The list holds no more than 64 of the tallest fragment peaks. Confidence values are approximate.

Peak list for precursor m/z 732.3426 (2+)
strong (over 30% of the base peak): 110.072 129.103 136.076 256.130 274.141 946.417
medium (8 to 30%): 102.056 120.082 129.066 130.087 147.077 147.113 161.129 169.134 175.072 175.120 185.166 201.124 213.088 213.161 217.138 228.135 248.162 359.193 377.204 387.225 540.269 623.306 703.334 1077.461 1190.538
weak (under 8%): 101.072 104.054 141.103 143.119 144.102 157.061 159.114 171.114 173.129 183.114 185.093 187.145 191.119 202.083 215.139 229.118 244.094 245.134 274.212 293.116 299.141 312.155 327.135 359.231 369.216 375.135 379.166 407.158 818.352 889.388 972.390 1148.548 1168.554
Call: SSVLMGADYYETK, probability 99%
Modifications: none | Elemental formula: C64H98N14O23S | Monoisotopic mass: 1462.6650 Da | Bonds covered: 11 of 12 | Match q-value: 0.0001 | Precursor neutral mass: 1462.671 Da
Labelled peaks:
* 101.072 = internal GA-28
* 102.056 = imm. E
* 104.054 = imm. M
* 129.066 = internal GA
* 129.103 = y1-18
* 130.087 = y1-17
* 136.076 = imm. Y
* 147.077 = a2
* 147.113 = y1
* 157.061 = b2-18
* 175.072 = b2
* 185.166 = internal VL-28
* 213.161 = internal VL
* 217.138 = internal LM-28
* 244.094 = internal GAD
* 245.134 = internal LM
* 248.162 = y2
* 256.130 = b3-18
* 274.141 = b3
* 293.116 = internal YE
* 299.141 = internal YY-28
* 327.135 = internal YY
* 359.193 = y3-18
* 359.231 = a4
* 369.216 = b4-18
* 375.135 = internal MGAD
* 377.204 = y3
* 387.225 = b4
* 407.158 = internal GADY
* 540.269 = y4
* 703.334 = y5
* 818.352 = y6
* 889.388 = y7
* 946.417 = y8
* 1077.461 = y9
* 1190.538 = y10

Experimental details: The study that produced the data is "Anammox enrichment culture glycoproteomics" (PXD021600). Species listed for the study: Candidatus Kuenenia stuttgartensis and Candidatus Brocadia sapporoensis. The study characterises the surface-layer protein glycosylation of anammox bacteria, mainly Ca. Kuenenia stuttgartiensis, using a new untargeted glycoproteomics approach that bins glycan masses from high-resolution shotgun proteomics data. Enrichment culture biomass and a gel-isolated putative surface-layer protein of Ca. Brocadia sapporoensis were analysed. Recorded for this sample: material: enrichment culture biomass. The digest was prepared with trypsin. Instrument and fragmentation method: Q Exactive, HCD.